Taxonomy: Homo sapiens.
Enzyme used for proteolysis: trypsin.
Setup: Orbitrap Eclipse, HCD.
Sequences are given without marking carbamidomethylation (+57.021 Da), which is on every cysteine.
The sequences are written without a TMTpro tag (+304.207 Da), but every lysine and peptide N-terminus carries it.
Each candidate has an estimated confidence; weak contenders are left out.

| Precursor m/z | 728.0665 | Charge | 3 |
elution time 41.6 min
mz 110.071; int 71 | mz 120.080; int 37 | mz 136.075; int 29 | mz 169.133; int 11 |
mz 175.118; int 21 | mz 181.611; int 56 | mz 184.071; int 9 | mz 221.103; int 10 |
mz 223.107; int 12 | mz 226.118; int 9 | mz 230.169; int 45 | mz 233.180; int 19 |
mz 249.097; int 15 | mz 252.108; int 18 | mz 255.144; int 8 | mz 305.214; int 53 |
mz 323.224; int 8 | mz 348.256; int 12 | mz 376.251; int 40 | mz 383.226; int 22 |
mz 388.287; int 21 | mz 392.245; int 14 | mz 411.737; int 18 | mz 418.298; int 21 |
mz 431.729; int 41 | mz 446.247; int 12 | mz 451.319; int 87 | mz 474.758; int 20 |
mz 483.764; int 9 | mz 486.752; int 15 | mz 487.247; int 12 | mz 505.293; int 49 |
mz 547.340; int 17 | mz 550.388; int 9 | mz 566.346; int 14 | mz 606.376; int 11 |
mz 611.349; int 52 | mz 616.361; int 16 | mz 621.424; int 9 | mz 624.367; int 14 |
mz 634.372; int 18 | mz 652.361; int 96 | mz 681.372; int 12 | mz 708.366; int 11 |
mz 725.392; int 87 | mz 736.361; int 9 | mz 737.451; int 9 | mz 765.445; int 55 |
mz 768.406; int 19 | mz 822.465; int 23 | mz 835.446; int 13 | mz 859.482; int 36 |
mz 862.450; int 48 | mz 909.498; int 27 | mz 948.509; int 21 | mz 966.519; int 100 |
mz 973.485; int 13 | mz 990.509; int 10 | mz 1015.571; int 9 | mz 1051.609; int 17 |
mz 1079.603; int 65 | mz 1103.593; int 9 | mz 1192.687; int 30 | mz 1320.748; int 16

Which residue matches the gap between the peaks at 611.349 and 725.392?
A residue mass of 114.043, that of asparagine (N), matches the observed gap of 114.043.

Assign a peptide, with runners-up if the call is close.
1. AEFLGSGLLQHNCK (confident, 99%)

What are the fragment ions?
[(110.071, "immonium H"), (120.080, "immonium F"), (252.108, "int HN"), (305.214, "cleaved tag"), (348.256, "a1"), (376.251, "b1"), (431.729, "y4^2"), (451.319, "y1"), (487.247, "y5-NH3^2"), (505.293, "b2"), (611.349, "y2"), (624.367, "a3"), (652.361, "b3"), (708.366, "y3-NH3"), (725.392, "y3"), (737.451, "a4"), (765.445, "b4"), (822.465, "b5"), (862.450, "y4"), (909.498, "b6"), (948.509, "b7-H2O"), (966.519, "b7"), (973.485, "y5-NH3"), (990.509, "y5"), (1051.609, "a8"), (1079.603, "b8"), (1103.593, "y6"), (1192.687, "b9"), (1320.748, "b10")]

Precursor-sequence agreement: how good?
m/z calculated: 728.0693. Resulting error: -3.9 ppm.

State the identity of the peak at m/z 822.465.
The ion b5 gives the peak at m/z 822.465; it corresponds to the first 5 residues (AEFLG), charge 1+.

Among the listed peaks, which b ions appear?
b1, b2, b3, b4, b5, b6, b7, b8, b9 and b10.

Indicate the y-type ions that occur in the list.
y1, y2, y3, y4, y5 and y6.